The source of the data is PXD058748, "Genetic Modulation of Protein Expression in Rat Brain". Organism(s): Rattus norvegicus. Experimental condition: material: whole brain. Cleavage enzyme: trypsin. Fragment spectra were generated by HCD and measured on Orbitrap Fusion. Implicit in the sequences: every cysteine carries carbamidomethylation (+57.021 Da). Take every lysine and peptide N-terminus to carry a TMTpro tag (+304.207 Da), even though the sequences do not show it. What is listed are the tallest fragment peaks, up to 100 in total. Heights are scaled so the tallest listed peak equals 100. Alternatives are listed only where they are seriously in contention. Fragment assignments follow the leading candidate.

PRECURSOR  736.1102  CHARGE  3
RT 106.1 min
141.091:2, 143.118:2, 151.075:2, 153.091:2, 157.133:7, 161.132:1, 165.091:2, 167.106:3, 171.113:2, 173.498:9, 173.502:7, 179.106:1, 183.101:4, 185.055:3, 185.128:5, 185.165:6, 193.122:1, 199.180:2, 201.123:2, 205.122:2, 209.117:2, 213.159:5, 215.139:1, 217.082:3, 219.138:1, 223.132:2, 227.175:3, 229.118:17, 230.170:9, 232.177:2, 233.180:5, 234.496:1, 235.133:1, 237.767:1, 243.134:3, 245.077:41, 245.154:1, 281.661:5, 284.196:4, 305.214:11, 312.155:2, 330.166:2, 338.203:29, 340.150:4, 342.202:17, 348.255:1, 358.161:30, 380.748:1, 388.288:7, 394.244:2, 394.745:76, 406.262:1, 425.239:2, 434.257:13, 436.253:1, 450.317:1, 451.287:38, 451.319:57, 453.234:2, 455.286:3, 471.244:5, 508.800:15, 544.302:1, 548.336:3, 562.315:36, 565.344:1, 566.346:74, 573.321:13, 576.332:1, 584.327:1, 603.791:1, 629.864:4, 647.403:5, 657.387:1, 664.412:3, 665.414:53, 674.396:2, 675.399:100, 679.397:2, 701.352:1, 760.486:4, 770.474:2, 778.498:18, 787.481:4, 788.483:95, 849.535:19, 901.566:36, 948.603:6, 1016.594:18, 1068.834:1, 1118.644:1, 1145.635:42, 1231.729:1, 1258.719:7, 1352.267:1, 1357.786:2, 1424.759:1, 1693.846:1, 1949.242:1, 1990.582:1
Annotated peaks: 451.319 y1 | 566.346 y2 | 665.414 y3 | 778.498 y4 | 849.535 y5 | 948.603 y6 | 434.257 b1 | 562.315 b2 | 675.399 b3 | 788.483 b4 | 901.566 b5 | 1016.594 b6 | 1145.635 b7 | 1258.719 b8 | 1357.786 b9 | 548.336 y2-H2O | 760.486 y4-H2O | 380.748 y4-H2O++ | 544.302 b2-H2O | 657.387 b3-H2O | 770.474 b4-H2O | 406.262 a1 | 647.403 a3 | 143.118 internal VA-CO | 157.133 internal AL-CO | 171.113 internal VA | 185.128 internal AL | 185.165 internal LV-CO | 199.180 internal LL-CO | 201.123 internal LD-CO | 213.159 internal LV | 215.139 internal EL-CO | 217.082 internal DE-CO | 227.175 internal LL | 229.118 internal LD | 243.134 internal EL | 245.077 internal DE | 284.196 internal LVA | 340.150 internal LDE-H2O | 342.202 internal LLD | 358.161 internal LDE | 455.286 internal LLLD | 471.244 internal LLDE | 305.214 cleaved tag
Leading candidate: EQLLLDELVALVDK
Conf.: high
Modifications: only the fixed ones; Calculated mass: 2205.3117 Da; Precursor mass error: -1.3 ppm; Bond coverage: 13 of 13; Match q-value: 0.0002; Source protein: EH domain binding protein 1 (Ehbp1, F1LVX2); Position in protein: 1171-1184; Protein's organism: Rattus norvegicus; Neutral mass: 2205.309 Da; Stretches of unproven order: none